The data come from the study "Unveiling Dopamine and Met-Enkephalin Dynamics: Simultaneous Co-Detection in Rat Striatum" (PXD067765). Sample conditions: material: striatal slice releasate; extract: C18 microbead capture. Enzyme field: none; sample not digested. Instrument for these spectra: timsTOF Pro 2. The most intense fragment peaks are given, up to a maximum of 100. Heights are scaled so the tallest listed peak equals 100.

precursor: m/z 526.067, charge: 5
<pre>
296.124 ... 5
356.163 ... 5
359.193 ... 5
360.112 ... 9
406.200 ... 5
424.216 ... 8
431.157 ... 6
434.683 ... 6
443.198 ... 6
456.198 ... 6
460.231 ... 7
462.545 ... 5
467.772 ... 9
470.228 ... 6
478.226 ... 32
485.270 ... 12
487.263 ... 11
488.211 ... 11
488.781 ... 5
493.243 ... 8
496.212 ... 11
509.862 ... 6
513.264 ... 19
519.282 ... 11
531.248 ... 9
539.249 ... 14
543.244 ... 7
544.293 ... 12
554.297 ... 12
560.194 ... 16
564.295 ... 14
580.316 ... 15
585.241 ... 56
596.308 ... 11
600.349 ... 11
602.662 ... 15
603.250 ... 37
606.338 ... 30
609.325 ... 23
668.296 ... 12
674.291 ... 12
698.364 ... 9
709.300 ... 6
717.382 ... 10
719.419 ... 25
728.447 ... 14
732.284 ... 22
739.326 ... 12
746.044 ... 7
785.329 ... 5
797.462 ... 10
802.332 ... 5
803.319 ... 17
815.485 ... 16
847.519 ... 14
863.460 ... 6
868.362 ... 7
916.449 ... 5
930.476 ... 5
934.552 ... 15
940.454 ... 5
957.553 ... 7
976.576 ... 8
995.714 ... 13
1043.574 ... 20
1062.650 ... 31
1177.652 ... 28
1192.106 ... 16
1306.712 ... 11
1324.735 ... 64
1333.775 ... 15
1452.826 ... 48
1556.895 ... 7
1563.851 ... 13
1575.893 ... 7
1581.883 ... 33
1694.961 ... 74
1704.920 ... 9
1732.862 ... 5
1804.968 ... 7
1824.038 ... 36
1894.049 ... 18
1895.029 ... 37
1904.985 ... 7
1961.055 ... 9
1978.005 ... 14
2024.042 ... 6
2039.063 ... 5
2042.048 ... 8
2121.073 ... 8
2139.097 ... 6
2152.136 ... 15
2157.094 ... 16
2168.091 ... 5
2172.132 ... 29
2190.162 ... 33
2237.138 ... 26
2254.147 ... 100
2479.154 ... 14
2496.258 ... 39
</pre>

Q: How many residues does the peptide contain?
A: A total of 22 residues.

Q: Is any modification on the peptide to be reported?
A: Yes, the peptide bears acetylation on the N-terminus and oxidation on M6.

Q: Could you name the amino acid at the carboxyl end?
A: That is threonine (T).

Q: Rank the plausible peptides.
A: [Acetyl]-SDKPDM[Oxidation]AEIEKFDKSKLKKTET
Confidence: 99%
Next best: nothing close

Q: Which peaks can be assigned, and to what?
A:
2254.147: y_19
1694.961: y_14
1324.735: y_11
585.241: b_5
1452.826: y_12
1895.029: y_16
1824.038: y_15
1581.883: y_13
2190.162: y_19-CH4SO
478.226: int. FDKS
1062.650: y_9
606.338: y_5
1177.652: y_10
2237.138: y_19-NH3
719.419: y_6
732.284: b_6
513.264: prec-CH4SO^5+
803.319: b_7
2157.094: y_18
560.194: int. PDM[Oxidation]AE
934.552: y_8
847.519: y_7
1563.851: y_13-H2O
739.326: b_7-CH4SO
1306.712: y_11-H2O
519.282: int. KFDK
488.211: int. KPDM[Oxidation]
467.772: y_8^2+
2042.048: y_17
868.362: b_8-CH4SO
460.231: y_4-H2O
456.198: int. DKPD
2024.042: y_17-H2O
2139.097: y_18-H2O
470.228: b_4
431.157: int. PDM[Oxidation]A
785.329: b_7-H2O
359.193: int. KTE

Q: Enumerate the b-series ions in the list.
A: b4, b5, b6 and b7.

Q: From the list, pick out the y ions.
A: y5, y6, y7, y8, y9, y10, y11, y12, y13, y14, y15, y16, y17, y18 and y19.

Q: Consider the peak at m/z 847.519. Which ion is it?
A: m/z 847.519 is identified as y_7, representing the last 7 residues (KLKKTET), charge 1+.

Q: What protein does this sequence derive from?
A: Thymosin beta-4 (Tmsb4x, P62329), residues 2 to 23.